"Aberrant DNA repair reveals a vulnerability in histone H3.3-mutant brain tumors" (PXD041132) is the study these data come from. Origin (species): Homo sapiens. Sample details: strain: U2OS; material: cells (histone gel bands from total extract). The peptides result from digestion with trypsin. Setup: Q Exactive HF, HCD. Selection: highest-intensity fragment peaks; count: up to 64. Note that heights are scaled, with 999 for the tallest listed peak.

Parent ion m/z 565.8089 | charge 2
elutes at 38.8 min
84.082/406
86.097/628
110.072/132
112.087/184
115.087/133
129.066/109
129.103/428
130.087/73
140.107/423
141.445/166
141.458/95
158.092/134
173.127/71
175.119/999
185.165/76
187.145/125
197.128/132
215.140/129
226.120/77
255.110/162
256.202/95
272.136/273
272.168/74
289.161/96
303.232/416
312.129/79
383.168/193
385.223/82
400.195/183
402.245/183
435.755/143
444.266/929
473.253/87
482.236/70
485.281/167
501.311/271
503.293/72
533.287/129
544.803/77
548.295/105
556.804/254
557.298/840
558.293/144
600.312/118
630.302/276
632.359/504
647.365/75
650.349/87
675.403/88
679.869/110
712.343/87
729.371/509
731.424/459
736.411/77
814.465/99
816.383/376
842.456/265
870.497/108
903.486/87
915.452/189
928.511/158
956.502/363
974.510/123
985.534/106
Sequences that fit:
#1 AGDRVMVLNR (prob. 0.99)
Modified residues: none
Monoisotopic mass: 1129.6026 Da
Explained intensity: 60%
Cleavages seen: 8 of 9
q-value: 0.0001
Precursor neutral mass: 1129.603 Da
Stretches of unproven order: A1-G2
Explained peaks:
* 86.097 = Imm-L/I
* 112.087 = Imm-R-NH3
* 129.066 = b2
* 158.092 = y1-NH3
* 175.119 = y1
* 272.136 = y2-NH3
* 289.161 = y2
* 383.168 = b4-NH3
* 385.223 = y3-NH3
* 400.195 = b4
* 402.245 = y3
* 435.755 = y7-NH3^2+
* 444.266 = y7^2+
* 482.236 = b5-NH3
* 501.311 = y4
* 556.804 = parent-H2O^2+
* 557.298 = parent-NH3^2+
* 630.302 = b6
* 632.359 = y5
* 712.343 = b7-NH3
* 729.371 = b7
* 731.424 = y6
* 814.465 = a8
* 842.456 = b8
* 870.497 = y7-NH3
* 956.502 = b9
* 985.534 = y8-NH3